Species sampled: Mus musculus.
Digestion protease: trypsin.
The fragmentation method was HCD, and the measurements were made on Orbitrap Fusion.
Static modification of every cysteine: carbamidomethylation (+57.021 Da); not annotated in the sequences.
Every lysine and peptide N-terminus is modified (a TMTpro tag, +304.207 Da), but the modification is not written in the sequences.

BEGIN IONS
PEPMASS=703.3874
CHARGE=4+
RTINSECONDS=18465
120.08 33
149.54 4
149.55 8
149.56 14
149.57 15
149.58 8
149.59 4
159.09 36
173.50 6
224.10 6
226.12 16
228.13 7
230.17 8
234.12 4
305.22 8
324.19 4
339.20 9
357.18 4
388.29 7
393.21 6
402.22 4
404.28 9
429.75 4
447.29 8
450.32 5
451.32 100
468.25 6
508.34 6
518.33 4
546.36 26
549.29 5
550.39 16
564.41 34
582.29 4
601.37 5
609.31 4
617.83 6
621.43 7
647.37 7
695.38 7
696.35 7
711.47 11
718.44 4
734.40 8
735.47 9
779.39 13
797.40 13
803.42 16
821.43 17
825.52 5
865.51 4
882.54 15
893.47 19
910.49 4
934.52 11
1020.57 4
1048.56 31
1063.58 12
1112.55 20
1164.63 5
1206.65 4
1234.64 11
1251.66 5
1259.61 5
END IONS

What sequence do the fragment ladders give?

Precursor record: m/z 703.3874 | charge 4+ | neutral mass 2809.520 Da.

y ladder as read from the C-terminus, with water plus a proton (19.018) as the base:
y1 451.32: +432.30 = K(+304.21)
y2 564.41: +113.09 = L/I
y3 711.47: +147.06 = F
y4 825.52: +114.05 = N
y5 882.54: +57.02 = G
Delta mass, final y ion to intact peptide (MH+): 1927.99 = a gap, left open

b ladder from the N-terminus, baseline proton = 1.007:
b1 404.28: +403.27 = V with the terminal +304.21
b2 518.33: +114.05 = N
b3 647.37: +129.04 = E
b4 734.40: +87.03 = S
b5 821.43: +87.03 = S
b6 934.52: +113.09 = L/I
b7 1048.56: +114.04 = N
b8 1234.64: +186.08 = W

Between the cleavages of b 1234.64 and y 882.54, by the precursor mass: 694.36 = a gap, left open

Reading, N- to C-terminus: VNESSLNW[694.36 Da]GNFLK (unresolved stretches are given as masses). Any L could be I.

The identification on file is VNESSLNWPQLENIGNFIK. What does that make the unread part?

694.36 = PQLENI (calculated 694.365)
Total: 2809.526 Da calculated, 2809.520 Da from the precursor.

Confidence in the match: 0.99
Labelled peaks:
immonium F	120.08
immonium W	159.09
internal PQ	226.12
internal LN	228.13
whole tag	305.22
internal PQL	339.20
internal LEN	357.18
b1	404.28
y1	451.32
internal PQLE	468.25
b2	518.33
y2	564.41
internal PQLEN	582.29
b3	647.37
internal PQLENI	695.38
y3	711.47
b4	734.40
b5-H2O	803.42
b5	821.43
y4	825.52
y5-NH3	865.51
y5	882.54
b6	934.52
a7	1020.57
b7	1048.56
a8	1206.65
b8	1234.64
Another precursor seems to contribute: EDFTLSDFINAVK (3+), giving b2 549.29, y2 550.39, y3 621.43, b3 696.35, y4 735.47, b4 797.40, b5 910.49, b7 1112.55, b8 1259.61